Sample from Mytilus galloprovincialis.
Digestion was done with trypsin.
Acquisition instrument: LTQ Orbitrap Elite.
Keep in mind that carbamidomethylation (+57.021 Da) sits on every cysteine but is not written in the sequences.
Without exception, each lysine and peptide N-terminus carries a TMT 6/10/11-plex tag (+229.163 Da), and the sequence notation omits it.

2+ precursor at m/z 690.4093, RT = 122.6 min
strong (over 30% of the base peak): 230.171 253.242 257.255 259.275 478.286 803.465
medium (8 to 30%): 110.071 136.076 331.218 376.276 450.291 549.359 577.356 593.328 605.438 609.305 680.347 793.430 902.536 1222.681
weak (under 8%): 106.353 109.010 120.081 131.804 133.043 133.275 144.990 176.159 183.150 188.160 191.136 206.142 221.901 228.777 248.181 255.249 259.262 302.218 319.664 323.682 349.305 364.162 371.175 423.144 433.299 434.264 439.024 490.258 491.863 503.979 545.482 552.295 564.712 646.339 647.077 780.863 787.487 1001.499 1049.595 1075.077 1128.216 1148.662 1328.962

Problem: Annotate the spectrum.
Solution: y1 +K = 376.28 | y2 +G = 433.30 | y3 +C = 593.33 | y5 +PL = 803.47 | y6 +V = 902.54 | y7 +F = 1049.60 | b1 +T = 331.22 | b2 +F = 478.29 | b3 +V = 577.36 | b5 +PL = 787.49 | a2 = 450.29 | a3 = 549.36 | int(PLC) = 371.18 | imm F = 120.08 | imm C(cam) = 133.04 | intact tag = 230.17

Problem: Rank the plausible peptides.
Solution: TFVPLCGK
How sure: confident